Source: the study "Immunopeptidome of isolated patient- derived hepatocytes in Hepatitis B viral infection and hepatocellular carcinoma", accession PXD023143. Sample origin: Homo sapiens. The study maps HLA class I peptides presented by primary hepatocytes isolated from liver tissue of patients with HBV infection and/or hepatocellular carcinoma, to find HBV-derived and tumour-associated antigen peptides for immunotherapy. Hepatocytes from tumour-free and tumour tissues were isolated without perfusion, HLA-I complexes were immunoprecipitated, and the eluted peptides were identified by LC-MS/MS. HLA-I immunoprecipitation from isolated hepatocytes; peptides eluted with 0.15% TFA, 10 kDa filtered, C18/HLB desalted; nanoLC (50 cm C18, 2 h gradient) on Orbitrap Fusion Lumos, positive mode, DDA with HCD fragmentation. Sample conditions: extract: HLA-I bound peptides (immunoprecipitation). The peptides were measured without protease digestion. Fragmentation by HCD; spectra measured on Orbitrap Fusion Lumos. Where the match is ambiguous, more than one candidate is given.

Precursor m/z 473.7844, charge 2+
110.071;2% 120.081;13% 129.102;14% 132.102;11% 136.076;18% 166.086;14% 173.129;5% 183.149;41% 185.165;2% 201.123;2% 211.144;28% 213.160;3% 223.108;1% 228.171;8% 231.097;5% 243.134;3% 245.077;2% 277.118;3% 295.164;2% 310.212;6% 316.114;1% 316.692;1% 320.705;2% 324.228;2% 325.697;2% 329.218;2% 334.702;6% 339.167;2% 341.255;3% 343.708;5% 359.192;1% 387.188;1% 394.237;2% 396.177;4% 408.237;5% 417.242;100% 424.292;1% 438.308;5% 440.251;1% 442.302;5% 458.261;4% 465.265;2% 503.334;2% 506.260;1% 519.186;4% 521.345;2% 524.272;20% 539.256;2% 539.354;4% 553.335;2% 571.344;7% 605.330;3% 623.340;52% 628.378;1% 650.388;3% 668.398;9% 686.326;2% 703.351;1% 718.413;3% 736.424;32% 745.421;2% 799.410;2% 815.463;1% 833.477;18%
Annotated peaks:
166.086,y1 +F
396.177,y3 +TE
524.272,y4 +K
623.340,y5 +V
736.424,y6 +I
833.477,y7 +P
417.242,y7(2+)
211.144,b2 +LP
324.228,b3 +I
277.118,y2-H2O
506.260,y4-H2O
605.330,y5-H2O
718.413,y6-H2O
815.463,y7-H2O
408.237,y7-H2O(2+)
183.149,a2
185.165,internal IV-CO
213.160,internal IV
228.171,internal VK
231.097,internal TE
310.212,internal PIV
329.218,internal VKT
341.255,internal IVK
359.192,internal KTE
438.308,internal PIVK
442.302,internal IVKT
458.261,internal VKTE
539.354,internal PIVKT
668.398,internal PIVKTE
120.081,F immonium
First choice: LPIVKTEF
Estimated probability: 0.99
Lower-ranked matches: none found
Monoisotopic mass: 945.5535 Da
Precursor mass error: +0.8 ppm
Matched intensity: 77%
Bond coverage: 6 of 7
From protein: Mediator of RNA polymerase II transcription subunit 23 (MED23, Q9ULK4)
Protein positions: 1236-1243
Organism: Homo sapiens
Neutral mass: 945.554 Da
Order taken from the database: T6-E7